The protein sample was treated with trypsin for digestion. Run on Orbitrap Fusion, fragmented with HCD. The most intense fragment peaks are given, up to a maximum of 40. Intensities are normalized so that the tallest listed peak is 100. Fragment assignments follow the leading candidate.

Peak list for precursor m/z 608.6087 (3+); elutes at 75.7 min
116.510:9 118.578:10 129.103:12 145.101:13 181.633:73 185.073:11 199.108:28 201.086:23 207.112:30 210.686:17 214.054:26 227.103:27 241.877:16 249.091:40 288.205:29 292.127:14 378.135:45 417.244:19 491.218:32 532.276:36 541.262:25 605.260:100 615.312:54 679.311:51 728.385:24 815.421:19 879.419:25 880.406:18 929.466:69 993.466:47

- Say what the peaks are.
  199.108 → internal PE-CO
227.103 → internal PE
249.091 → b2
288.205 → y2
378.135 → b3
417.244 → y3
491.218 → b4
532.276 → y4
541.262 → b5-CH4SO
605.260 → b5
615.312 → y5-CH4SO
679.311 → y5
879.419 → y7
929.466 → y8-CH4SO
993.466 → y8

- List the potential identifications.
  TM(+15.99)EINPENSIM(+15.99)DELR
Estimated confidence: almost certain